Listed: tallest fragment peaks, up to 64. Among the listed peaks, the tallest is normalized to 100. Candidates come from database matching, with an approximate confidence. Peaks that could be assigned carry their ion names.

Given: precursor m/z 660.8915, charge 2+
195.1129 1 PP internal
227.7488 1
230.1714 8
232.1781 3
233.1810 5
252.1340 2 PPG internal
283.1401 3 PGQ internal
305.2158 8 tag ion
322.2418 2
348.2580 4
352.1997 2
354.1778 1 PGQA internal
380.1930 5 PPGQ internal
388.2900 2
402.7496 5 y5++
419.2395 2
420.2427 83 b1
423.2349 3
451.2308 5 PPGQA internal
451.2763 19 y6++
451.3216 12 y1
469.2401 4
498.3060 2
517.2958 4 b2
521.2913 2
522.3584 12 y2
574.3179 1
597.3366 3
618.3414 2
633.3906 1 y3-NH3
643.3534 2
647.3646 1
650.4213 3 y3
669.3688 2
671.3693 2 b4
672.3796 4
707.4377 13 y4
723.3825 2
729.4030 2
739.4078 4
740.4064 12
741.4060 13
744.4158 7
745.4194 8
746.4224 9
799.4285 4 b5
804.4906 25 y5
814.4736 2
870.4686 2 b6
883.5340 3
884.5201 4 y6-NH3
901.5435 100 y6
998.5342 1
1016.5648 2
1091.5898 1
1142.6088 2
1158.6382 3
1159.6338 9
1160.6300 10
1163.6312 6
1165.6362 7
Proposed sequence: (+304.21)-DPPGQAK(+304.21) [0.99]
Modified residues: a TMTpro tag on the N-terminus and a TMTpro tag on K7
Elemental formula: C46[13C]14H99N11[15N]4O17
Backbone bonds with an ion: 6 of 6
Source protein: Active regulator of SIRT1 (RPS19BP1, Q86WX3)
Protein positions: 21-27
Neutral mass: 1319.768 Da
Stretches of unproven order: none

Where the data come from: This one is from Homo sapiens. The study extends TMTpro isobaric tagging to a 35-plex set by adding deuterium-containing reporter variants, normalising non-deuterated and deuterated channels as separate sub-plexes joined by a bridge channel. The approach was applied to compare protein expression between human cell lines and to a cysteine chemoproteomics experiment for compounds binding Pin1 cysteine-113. Protease used: trypsin. Fragmentation type: HCD.